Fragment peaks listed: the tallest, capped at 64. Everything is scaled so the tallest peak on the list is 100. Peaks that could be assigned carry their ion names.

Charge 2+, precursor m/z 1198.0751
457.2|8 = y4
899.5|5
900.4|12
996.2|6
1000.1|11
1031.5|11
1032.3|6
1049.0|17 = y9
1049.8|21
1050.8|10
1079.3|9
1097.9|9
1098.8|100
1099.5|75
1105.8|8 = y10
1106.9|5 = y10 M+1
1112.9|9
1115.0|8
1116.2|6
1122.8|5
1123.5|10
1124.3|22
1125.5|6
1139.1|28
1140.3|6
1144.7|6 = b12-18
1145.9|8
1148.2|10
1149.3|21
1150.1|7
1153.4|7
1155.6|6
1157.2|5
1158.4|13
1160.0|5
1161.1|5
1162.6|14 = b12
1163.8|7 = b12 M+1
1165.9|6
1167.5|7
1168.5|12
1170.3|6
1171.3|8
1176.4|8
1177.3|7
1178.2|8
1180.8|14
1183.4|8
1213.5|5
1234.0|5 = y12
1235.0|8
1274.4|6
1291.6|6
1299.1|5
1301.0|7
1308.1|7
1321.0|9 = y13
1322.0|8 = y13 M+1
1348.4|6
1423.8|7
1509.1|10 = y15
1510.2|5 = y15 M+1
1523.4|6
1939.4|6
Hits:
1. SSANVEDLAGMSGAGLYDSIPNVK	highly likely, 90%
Monoisotopic mass: 2394.1373 Da | Intensity explained: 14% | Bond coverage: 6 of 23 | Measured neutral mass: 2394.136 Da

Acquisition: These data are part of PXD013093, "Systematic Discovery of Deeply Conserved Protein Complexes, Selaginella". Sample: Selaginella moellendorffii. Conditions of this sample: run type: fraction series; material: green tissue; extract: native protein extract, size exclusion chromatography; fraction: SEC fraction 20. Proteins were digested with trypsin. Instrument for these spectra: Orbitrap Fusion Lumos. Expect fragment mass errors of up to 0.5 m/z.